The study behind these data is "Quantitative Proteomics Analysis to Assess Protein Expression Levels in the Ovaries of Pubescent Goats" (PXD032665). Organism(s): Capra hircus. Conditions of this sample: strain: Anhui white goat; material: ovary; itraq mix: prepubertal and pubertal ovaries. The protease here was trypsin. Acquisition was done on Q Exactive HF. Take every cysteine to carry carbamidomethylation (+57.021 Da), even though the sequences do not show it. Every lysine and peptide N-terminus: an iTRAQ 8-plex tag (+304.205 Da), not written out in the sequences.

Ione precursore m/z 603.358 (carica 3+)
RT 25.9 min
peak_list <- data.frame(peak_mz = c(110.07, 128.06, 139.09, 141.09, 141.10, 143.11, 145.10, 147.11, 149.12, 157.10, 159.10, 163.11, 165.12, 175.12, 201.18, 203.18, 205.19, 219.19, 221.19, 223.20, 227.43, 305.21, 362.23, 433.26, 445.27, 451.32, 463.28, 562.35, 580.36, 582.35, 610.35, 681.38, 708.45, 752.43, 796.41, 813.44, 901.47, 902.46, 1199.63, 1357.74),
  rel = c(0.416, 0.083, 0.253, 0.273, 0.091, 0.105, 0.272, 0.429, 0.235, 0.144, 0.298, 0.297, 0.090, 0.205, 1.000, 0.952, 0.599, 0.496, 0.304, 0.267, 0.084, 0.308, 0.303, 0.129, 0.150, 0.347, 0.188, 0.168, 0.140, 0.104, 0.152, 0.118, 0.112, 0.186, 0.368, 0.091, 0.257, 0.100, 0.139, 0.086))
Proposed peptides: {"GTFADKEK": 0.99}
Molecular formula: C60[13C]21H134N19[15N]3O23 | Calculated monoisotopic mass: 1807.0608 Da | Share of listed intensity explained: 24% | Source protein: U1 small nuclear ribonucleoprotein A (SNRPB2, A0A8C2PC53) | Location: 96-103 | Order taken from the database: none
Fragment matches:
- tag ion, 305.21
- b1, 362.23
- b2-18, 445.27
- y1, 451.32
- b2, 463.28
- y2-18, 562.35
- y2, 580.36
- a3, 582.35
- b3, 610.35
- b4, 681.38
- b5, 796.41
- b7, 1357.74